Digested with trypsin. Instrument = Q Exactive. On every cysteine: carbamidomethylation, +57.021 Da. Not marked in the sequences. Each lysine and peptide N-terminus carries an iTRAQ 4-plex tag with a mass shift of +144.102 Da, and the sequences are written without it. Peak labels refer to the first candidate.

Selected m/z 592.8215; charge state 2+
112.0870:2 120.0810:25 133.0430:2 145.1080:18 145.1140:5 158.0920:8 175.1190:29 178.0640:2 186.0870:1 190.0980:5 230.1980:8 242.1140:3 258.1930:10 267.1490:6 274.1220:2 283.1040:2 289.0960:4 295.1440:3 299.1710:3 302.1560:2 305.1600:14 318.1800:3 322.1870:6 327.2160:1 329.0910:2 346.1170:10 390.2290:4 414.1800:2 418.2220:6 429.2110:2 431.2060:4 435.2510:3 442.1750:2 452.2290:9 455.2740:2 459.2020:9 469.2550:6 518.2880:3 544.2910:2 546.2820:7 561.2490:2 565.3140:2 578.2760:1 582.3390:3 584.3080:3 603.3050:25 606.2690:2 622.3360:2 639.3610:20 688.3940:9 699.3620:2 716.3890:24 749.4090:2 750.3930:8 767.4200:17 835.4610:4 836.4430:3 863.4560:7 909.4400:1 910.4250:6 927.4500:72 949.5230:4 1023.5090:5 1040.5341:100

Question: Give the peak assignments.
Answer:
927.4500	y7
175.1190	y1
603.3050	b4
120.0810	imm(F)
716.3890	b5
639.3610	y5
145.1080	intact tag
767.4200	y6
305.1600	y2-NH3
346.1170	internal CQG
258.1930	b1
688.3940	a5
452.2290	y3-NH3
459.2020	internal CQGL
750.3930	y6-NH3
158.0920	y1-NH3
230.1980	a1
863.4560	b6
546.2820	b3
322.1870	y2
267.1490	internal FF-CO
910.4250	y7-NH3
418.2220	b2
469.2550	y3
390.2290	a2
289.0960	internal CQ
835.4610	a6
299.1710	internal QGL
584.3080	parent-NH3++
518.2880	a3
295.1440	internal FF
318.1800	internal GLF
582.3390	y4
622.3360	y5-NH3
133.0430	imm(C(cam))
112.0870	imm(R-NH3)
565.3140	y4-NH3
699.3620	b5-NH3
186.0870	internal QG

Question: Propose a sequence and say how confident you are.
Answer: LCQGLFFR, probability 99%

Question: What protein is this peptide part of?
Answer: Hypoxia up-regulated protein 1 (Hyou1, Q9JKR6), residues 804 to 811.

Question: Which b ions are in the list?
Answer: b1, b2, b3, b4, b5 and b6.

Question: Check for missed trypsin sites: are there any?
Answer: None were missed.

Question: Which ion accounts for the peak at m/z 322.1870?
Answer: Identity of m/z 322.1870: y2 - the last 2 residues (FR), charge 1+.